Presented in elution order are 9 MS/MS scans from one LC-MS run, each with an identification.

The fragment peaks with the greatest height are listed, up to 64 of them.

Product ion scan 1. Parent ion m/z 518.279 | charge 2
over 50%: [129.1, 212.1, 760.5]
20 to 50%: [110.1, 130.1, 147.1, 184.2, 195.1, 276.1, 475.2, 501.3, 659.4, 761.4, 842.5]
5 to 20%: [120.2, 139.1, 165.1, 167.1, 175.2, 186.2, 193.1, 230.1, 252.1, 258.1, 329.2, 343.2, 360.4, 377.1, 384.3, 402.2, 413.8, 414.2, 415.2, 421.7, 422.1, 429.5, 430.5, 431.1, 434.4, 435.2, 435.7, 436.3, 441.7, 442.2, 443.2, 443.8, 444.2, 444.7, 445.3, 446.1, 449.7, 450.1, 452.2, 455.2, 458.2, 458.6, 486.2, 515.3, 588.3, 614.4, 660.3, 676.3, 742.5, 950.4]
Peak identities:
147.1,y1
360.4,y3
475.2,y4
588.3,y5
659.4,y6
760.5,y7
276.1,b2
377.1,b3
676.3,b6
129.1,y1-H2O
343.2,y3-NH3
258.1,b2-H2O
660.3,y6 M+1
761.4,y7 M+1
Best candidate: M(ox)KTAIDNVK
Posterior probability: 99%

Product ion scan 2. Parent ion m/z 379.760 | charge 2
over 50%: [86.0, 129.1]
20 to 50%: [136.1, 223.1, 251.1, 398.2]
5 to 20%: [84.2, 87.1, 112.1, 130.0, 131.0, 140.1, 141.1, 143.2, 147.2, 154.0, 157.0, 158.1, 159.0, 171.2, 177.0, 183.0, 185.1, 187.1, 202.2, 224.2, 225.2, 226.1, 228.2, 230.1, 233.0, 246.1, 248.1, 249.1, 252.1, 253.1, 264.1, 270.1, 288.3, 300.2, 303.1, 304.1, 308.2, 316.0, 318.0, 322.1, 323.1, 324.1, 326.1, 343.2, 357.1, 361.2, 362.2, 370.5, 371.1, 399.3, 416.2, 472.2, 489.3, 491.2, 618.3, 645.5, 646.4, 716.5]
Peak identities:
147.2,y1
248.1,y2
361.2,y3
489.3,y4
645.5,y6
323.1,y6++
171.2,b2
270.1,b3
398.2,b4
129.1,y1-H2O
230.1,y2-H2O
343.2,y3-H2O
143.2,a2
399.3,b4 M+1
Best candidate: LGVKLTK
Posterior probability: 99%

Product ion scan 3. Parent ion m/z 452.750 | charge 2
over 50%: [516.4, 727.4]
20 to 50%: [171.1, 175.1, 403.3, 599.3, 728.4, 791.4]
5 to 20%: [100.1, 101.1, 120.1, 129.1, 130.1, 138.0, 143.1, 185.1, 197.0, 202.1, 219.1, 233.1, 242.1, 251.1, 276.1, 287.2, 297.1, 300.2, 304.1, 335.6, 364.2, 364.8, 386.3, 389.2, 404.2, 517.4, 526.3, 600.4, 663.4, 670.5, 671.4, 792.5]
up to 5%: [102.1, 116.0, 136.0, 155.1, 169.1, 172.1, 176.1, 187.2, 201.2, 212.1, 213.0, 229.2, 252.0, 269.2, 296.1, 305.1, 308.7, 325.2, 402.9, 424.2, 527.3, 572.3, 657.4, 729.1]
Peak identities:
175.1,y1
304.1,y2
403.3,y3
516.4,y4
663.4,y5
791.4,y7
171.1,b2
242.1,b3
389.2,b4
287.2,y2-NH3
386.3,y3-NH3
143.1,a2
404.2,y3 M+1
517.4,y4 M+1
792.5,y7 M+1
Best candidate: LGAM(ox)LVER
Posterior probability: 99%

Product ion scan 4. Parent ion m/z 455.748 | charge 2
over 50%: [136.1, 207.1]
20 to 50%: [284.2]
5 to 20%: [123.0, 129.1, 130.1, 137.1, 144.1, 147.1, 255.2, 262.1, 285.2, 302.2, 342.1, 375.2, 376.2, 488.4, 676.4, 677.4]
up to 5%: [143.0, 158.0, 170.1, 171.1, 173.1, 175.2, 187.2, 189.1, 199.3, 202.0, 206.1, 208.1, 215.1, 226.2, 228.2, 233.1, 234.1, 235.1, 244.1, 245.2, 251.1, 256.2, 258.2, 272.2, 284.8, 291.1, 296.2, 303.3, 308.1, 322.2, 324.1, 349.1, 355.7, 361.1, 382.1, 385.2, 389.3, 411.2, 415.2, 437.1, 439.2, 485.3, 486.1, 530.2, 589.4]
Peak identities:
147.1,y1
262.1,y2
375.2,y3
488.4,y4
589.4,y5
676.4,y6
235.1,b2
322.2,b3
129.1,y1-H2O
244.1,y2-H2O
207.1,a2
136.1,imm(Y)
677.4,y6 M+1
Best candidate: AYSTLLDK
Posterior probability: 99%

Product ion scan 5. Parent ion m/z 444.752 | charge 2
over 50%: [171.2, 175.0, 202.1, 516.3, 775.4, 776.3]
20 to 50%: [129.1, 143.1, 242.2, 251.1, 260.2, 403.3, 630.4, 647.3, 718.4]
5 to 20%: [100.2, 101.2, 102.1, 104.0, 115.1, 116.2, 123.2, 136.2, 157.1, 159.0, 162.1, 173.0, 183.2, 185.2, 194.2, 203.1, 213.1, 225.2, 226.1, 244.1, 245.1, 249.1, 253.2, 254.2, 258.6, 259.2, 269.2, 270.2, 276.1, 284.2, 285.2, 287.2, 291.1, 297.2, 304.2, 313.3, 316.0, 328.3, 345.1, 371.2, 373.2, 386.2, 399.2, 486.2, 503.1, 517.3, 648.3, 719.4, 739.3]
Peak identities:
175.0,y1
304.2,y2
403.3,y3
516.3,y4
647.3,y5
718.4,y6
775.4,y7
171.2,b2
242.2,b3
373.2,b4
486.2,b5
157.1,y1-H2O
386.2,y3-NH3
143.1,a2
104.0,imm(M)
517.3,y4 M+1
648.3,y5 M+1
719.4,y6 M+1
Best candidate: LGAMLVER
Posterior probability: 99%

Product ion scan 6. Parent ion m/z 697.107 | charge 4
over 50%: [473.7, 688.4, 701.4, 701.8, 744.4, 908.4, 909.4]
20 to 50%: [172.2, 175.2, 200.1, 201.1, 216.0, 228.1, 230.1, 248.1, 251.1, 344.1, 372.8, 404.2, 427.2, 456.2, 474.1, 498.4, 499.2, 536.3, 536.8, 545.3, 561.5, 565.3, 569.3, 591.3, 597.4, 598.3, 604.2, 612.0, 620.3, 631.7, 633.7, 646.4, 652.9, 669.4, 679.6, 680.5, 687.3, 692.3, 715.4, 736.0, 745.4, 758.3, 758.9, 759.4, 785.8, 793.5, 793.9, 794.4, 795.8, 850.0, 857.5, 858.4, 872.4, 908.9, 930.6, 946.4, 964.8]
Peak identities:
175.2,y1
687.3,y6
946.4,y9
652.9,y12++
701.4,y13++
758.3,y14++
793.9,y15++
908.4,y17++
964.8,y18++
200.1,b2
427.2,b5
498.4,b6
597.4,b7
744.4,b8
372.8,b8++
857.5,b9
536.3,b11++
669.4,y6-H2O
872.4,y8-NH3
569.3,a7
172.2,a2 or y3++
598.3,b7 M+1
745.4,b8 M+1
858.4,b9 M+1
Best candidate: KAGAVAVM(ox)IITQANPGWDGSDSTRAPR
Posterior probability: 99%

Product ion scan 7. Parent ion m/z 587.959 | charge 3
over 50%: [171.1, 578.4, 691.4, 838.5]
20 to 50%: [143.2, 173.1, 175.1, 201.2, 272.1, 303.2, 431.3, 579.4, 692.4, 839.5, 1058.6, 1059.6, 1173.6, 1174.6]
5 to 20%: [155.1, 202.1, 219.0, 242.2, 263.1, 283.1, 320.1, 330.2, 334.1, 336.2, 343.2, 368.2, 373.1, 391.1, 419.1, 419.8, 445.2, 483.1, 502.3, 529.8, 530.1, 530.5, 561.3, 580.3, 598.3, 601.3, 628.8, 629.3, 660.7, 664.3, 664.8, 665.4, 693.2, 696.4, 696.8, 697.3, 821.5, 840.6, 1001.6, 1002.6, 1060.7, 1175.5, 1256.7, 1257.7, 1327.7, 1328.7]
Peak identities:
175.1,y1
303.2,y2
431.3,y3
578.4,y4
691.4,y5
838.5,y6
419.8,y6++
1001.6,y7
1058.6,y8
529.8,y8++
1173.6,y9
660.7,y10++
696.4,y11++
171.1,b2
242.2,b3
821.5,y6-NH3
561.3,a6 or y4-NH3
579.4,y4 M+1
692.4,y5 M+1
839.5,y6 M+1
1059.6,y8 M+1
1174.6,y9 M+1
Best candidate: VAAEAM(ox)DGYFIFKQR
Posterior probability: 99%

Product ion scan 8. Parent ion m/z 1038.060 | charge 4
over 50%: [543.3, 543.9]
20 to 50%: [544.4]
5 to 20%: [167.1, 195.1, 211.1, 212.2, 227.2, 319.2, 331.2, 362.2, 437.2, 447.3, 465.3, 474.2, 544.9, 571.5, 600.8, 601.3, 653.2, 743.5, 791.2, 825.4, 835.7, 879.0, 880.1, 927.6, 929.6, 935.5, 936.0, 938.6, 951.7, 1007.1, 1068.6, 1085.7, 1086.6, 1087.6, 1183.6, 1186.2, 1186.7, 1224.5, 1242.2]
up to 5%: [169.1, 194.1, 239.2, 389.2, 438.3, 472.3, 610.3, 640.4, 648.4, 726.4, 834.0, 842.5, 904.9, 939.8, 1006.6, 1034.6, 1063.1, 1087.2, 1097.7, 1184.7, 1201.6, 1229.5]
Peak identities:
472.3,y4
571.5,y5
743.5,y7
842.5,y8
1085.7,y10
543.3,y10++
935.5,y18++
1242.2,y23++
227.2,b2
465.3,b4
834.0,b15++
726.4,y7-NH3
447.3,b4-H2O
437.2,a4
1086.6,y10 M+1
Best candidate: IITHPNFNGNTLDNDIM(ox)LIKLSSPATLNSRVATVSLPR
Posterior probability: 90%

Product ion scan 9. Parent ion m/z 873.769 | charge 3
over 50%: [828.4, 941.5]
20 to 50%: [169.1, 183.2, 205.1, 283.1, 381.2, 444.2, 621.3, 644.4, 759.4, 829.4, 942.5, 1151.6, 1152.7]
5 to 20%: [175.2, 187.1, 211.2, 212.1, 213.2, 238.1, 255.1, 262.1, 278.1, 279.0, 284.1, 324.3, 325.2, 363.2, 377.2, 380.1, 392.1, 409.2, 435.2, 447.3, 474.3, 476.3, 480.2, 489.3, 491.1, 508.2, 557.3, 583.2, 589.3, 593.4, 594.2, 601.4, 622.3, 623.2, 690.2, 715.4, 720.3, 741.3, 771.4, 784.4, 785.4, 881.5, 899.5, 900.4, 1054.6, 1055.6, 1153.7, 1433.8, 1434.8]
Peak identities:
175.2,y1
771.4,y6
828.4,y7
941.5,y8
1054.6,y9
1151.6,y10
1433.8,y13
205.1,b2
262.1,b3
409.2,b4
508.2,b5
621.3,b6
784.4,b7
899.5,b8
435.2,y3-NH3
377.2,y6-H2O++
187.1,b2-H2O
881.5,b8-H2O
381.2,a4
593.4,a6
622.3,b6 M+1
829.4,y7 M+1
900.4,b8 M+1
942.5,y8 M+1
1055.6,y9 M+1
1434.8,y13 M+1
Best candidate: M(ox)GGFVLYDVSTPANPILGGYVYNR
Posterior probability: 99%

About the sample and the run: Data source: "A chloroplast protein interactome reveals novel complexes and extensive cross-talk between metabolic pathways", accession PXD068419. The sample material stems from Chlamydomonas reinhardtii. Sample conditions: material: cells; genotype: expressing Venus-3xFLAG-tagged chloroplast protein; treatment: anti-FLAG affinity purification; medium: TP medium, air bubbling, 150 umol photons m-2 s-1 light; extract: FLAG pull-down eluate, in-gel tryptic digest. The protease here was trypsin. Spectra were acquired on Orbitrap Fusion Lumos. Low-resolution MS/MS; allow 0.5 m/z on fragment masses.